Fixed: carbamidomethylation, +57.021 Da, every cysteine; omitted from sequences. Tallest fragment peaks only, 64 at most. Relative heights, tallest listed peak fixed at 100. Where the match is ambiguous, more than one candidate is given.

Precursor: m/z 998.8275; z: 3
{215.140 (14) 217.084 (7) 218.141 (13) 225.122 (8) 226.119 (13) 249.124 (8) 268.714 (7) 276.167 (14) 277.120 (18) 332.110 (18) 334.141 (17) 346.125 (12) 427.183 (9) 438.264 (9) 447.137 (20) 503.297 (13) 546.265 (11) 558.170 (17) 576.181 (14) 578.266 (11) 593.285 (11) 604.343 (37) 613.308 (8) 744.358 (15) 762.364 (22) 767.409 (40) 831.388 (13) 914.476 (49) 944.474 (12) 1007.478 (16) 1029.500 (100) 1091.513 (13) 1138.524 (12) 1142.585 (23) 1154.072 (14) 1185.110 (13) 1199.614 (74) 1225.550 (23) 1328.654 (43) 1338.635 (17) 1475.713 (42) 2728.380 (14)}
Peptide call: TLSSSSQASIEIDSLFEGIDFYTNITR
P(correct): 0.99
Also possible: none in contention
Modifications: none | Monoisotopic mass: 2993.4506 Da | Error: +3.4 ppm | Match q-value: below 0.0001
Fragment assignments: y8 (1029.500), y10 (1199.614), y7 (914.476), y11 (1328.654), y12 (1475.713), y6 (767.409), y5 (604.343), y9 (1142.585), b8 (762.364), FE internal (277.120), y24-NH3++ (1338.635), FEG internal (334.141), b8-H2O (744.358), b2 (215.140), y2 (276.167), b9-H2O (831.388), b11 (1091.513), y4 (503.297), b10-H2O (944.474), FE-CO internal (249.124)

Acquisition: The proteins were cleaved with trypsin. Fragmentation by HCD.